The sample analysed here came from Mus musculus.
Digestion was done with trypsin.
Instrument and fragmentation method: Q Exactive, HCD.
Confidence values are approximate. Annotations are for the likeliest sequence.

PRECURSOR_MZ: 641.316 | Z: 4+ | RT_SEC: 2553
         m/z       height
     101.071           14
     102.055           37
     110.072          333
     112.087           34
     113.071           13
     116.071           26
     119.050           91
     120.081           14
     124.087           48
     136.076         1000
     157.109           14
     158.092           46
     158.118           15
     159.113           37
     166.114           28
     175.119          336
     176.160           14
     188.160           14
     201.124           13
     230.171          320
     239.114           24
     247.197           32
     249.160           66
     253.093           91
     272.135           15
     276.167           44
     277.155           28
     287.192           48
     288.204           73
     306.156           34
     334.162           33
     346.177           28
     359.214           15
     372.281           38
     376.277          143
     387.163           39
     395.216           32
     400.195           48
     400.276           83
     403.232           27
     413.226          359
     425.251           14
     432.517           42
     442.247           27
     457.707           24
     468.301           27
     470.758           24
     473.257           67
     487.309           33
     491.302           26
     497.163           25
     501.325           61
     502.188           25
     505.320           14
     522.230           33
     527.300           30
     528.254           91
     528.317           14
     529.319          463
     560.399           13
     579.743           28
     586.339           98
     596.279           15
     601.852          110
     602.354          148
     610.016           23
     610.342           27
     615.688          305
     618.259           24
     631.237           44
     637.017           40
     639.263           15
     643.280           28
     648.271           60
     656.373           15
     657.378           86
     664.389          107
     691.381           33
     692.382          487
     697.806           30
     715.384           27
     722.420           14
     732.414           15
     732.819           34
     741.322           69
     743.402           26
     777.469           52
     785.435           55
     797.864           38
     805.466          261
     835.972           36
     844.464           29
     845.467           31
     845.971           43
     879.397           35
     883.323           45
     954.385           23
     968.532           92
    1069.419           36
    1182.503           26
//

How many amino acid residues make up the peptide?
A total of 19 residues.

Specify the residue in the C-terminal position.
It is arginine (R).

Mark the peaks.
175.12 = y1 | 276.17 = y2 | 413.23 = y3 | 528.25 = y4 | 643.28 = y5 | 400.20 = y6 2+ | 457.71 = y7 2+ | 522.23 = y8 2+ | 579.74 = y9 2+ | 648.27 = y10 2+ | 432.52 = y10 3+ | 697.81 = y11 2+ | 741.32 = y12 2+ | 797.86 = y13 2+ | 879.40 = y14 2+ | 287.19 = b1 | 400.28 = b2 | 529.32 = b3 | 692.38 = b4 | 805.47 = b5 | 968.53 = b6 | 157.11 = y1-H2O | 158.09 = y1-NH3 | 395.22 = y3-H2O | 639.26 = y10-H2O 2+ | 372.28 = a2 | 501.33 = a3 | 664.39 = a4 | 777.47 = a5 | 201.12 = internal LS | 239.11 = internal HT | 249.16 = internal YL-CO | 253.09 = internal HD | 272.14 = internal DR | 277.16 = internal YL | 387.16 = internal DRD | 497.16 = internal HDED | 502.19 = internal DRDD | 102.06 = imm(E) | 110.07 = imm(H) | 112.09 = imm(R-NH3) | 136.08 = imm(Y) | 230.17 = whole tag

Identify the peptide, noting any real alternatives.
(tmt)-GLEYLYLSVHDEDRDDHTR
Probability correct: 99%
Lower-ranked matches: nothing close

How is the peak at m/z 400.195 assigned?
The annotation at m/z 400.195 is y6 2+, which stands for the last 6 residues (RDDHTR), charge 2+.